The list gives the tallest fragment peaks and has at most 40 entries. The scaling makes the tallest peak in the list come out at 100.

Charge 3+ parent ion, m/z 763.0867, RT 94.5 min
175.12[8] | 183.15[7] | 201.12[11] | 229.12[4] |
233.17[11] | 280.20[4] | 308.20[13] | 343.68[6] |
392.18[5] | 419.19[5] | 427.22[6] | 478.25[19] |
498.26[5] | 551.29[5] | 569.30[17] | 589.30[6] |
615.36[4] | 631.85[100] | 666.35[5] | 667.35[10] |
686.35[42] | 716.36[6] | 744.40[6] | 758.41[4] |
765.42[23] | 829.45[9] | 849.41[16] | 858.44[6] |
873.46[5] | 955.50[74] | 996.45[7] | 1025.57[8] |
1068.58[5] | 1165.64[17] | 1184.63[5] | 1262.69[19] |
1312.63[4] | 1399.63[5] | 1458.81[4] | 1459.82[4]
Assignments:
  175.12 y1
  615.36 y5
  744.40 y6
  858.44 y7
  955.50 y8
  478.25 y8²⁺
  1068.58 y9
  1165.64 y10
  1262.69 y11
  631.85 y11²⁺
  1458.81 y13
  765.42 y14²⁺
  758.41 b7
  829.45 b8
  1025.57 b10
  233.17 a2
  201.12 LS internal
  308.20 PPI internal
  427.22 PLSE internal
  498.26 PLSEA internal
  551.29 PIPNE internal
  569.30 PLSEAA internal
  1459.82 y13 isotope
ID: FIPLSEAAPVPPIPNEQQLAR [almost certain]
Elemental formula: C105H167N27O30
Matched intensity: 73%
Bond coverage: 10 of 20
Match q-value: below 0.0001
Observed mass: 2286.238 Da
Stretches of unproven order: F1-A7, P9-V10, Q17-A20

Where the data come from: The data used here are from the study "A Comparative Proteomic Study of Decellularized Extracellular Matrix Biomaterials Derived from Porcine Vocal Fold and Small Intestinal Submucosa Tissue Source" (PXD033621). The analysed material came from Sus scrofa. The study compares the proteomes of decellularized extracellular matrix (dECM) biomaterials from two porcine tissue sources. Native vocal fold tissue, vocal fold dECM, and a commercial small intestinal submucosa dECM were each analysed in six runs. Sample conditions: material: vocal fold; treatment: decellularized. Digest: trypsin. Data acquired on Orbitrap Fusion.